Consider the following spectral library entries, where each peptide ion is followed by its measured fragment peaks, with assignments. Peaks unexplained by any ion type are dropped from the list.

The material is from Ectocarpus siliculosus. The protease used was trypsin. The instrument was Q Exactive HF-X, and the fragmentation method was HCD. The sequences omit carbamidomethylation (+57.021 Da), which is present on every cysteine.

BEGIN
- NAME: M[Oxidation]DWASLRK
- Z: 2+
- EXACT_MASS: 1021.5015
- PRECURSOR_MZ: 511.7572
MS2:
84.081: 37 (Imm-K-NH3);
86.097: 100 (Imm-L/I);
129.103: 79 (y1-H2O);
130.087: 10 (y1-NH3);
147.113: 15 (y1);
159.092: 26 (Imm-W);
199.072: 9 (b2-CH4SO);
263.070: 23 (b2);
303.216: 5 (y2);
372.214: 6 (y6-NH3++);
380.727: 10 (y6++);
385.152: 5 (b3-CH4SO);
449.148: 8 (b3);
479.760: 21 (parent-CH4SO++);
503.331: 18 (y4);
574.368: 30 (y5);
760.447: 17 (y6);
875.476: 5 (y7)
END
Estimated confidence: 99%

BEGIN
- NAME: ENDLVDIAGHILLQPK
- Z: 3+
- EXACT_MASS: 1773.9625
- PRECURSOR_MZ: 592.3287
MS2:
129.102: 38 (y1-H2O);
147.113: 15 (y1);
201.124: 54 (internal DL-CO);
226.082: 53 (b2-H2O);
226.155: 18 (y2-H2O);
229.119: 27 (internal DL);
244.166: 100 (y2);
328.188: 15 (internal DLV);
341.109: 75 (b3-H2O);
355.200: 13 (y3-NH3);
359.118: 19 (b3);
424.772: 25 (y7++);
453.282: 13 (y8++);
454.193: 17 (b4-H2O);
485.304: 18 (y4);
488.801: 37 (y9++);
545.341: 29 (y10++);
598.391: 27 (y5);
602.856: 78 (y11++);
652.390: 62 (y12++);
711.477: 26 (y6);
848.530: 11 (y7);
905.560: 33 (y8);
976.600: 28 (y9)
END
Estimated confidence: 99%

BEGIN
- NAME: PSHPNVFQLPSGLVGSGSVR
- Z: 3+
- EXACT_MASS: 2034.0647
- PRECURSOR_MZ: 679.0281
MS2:
175.119: 14 (y1);
185.091: 10 (b2);
242.114: 11 (internal PSG);
276.135: 17 (internal FQ);
327.202: 13 (internal GLVG);
355.198: 16 (internal LPSG);
505.274: 10 (y5);
508.281: 30 (y11++);
562.294: 81 (y6);
632.316: 26 (b6);
661.364: 44 (y7);
774.456: 9 (y8);
779.385: 19 (b7);
831.471: 25 (y9);
890.418: 12 (b8-NH3);
907.441: 45 (b8);
918.513: 28 (y10);
992.529: 10 (a9);
997.540: 9 (y11-H2O);
1015.552: 100 (y11);
1020.527: 37 (b9)
END
Estimated confidence: 99%

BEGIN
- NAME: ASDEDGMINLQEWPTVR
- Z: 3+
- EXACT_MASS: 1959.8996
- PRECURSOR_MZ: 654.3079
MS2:
159.077: 9 (b2);
159.091: 43 (Imm-W);
175.119: 23 (y1);
228.136: 17 (y4-NH3++);
236.648: 15 (y4++);
242.150: 10 (internal LQ);
245.077: 9 (internal DE);
258.109: 8 (internal QE);
375.236: 8 (y3);
455.264: 8 (y4-NH3);
472.288: 100 (y4);
658.367: 64 (y5);
688.226: 8 (b7-H2O);
706.236: 18 (b7);
769.396: 7 (y6-H2O);
787.409: 65 (y6);
819.321: 8 (b8);
915.474: 43 (y7);
1028.562: 11 (y8);
1142.594: 11 (y9)
END
Estimated confidence: 99%

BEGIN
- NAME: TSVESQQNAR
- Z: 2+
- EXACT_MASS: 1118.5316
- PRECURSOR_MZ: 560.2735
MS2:
101.071: 15 (Imm-Q);
112.087: 14 (Imm-R-NH3);
161.092: 36 (a2);
171.077: 18 (b2-H2O);
175.120: 46 (y1);
189.087: 59 (b2);
270.144: 42 (b3-H2O);
488.256: 24 (y4);
616.314: 19 (y5);
686.311: 29 (y6-NH3);
703.349: 93 (y6);
814.374: 17 (y7-H2O);
832.394: 100 (y7);
931.457: 30 (y8)
END
Estimated confidence: 99%